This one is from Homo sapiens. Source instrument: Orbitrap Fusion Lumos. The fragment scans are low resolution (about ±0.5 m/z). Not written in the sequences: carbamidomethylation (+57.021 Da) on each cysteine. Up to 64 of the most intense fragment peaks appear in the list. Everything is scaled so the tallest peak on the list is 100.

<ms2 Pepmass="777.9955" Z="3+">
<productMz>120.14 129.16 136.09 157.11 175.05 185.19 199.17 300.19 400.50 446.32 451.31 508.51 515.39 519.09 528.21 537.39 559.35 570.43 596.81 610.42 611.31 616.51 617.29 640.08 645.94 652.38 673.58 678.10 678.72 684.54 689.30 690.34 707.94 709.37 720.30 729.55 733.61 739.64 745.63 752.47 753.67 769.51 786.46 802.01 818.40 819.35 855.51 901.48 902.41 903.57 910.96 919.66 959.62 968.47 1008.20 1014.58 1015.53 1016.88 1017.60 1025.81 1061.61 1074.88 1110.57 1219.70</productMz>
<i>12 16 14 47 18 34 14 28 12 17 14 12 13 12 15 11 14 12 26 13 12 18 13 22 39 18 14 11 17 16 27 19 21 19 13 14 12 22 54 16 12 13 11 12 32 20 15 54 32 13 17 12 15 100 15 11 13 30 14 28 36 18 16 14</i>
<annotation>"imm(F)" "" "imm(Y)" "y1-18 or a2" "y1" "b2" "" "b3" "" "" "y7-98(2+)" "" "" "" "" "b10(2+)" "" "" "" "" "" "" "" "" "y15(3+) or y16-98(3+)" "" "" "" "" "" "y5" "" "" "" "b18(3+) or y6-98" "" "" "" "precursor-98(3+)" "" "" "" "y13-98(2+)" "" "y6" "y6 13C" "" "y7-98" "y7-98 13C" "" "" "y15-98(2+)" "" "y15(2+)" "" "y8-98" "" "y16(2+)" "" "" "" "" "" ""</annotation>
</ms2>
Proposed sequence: IADPEHDHTGFLT(+79.97)EYVAT(+79.97)R
ID confidence: 45%
Alternatives: IADPEHDHTGFLT(+79.97)EY(+79.97)VATR (40%); IADPEHDHT(+79.97)GFLTEY(+79.97)VATR (10%)
Protein match: Mitogen-activated protein kinase 3 (MAPK3, P27361); Protein positions: 190-208; Species: Homo sapiens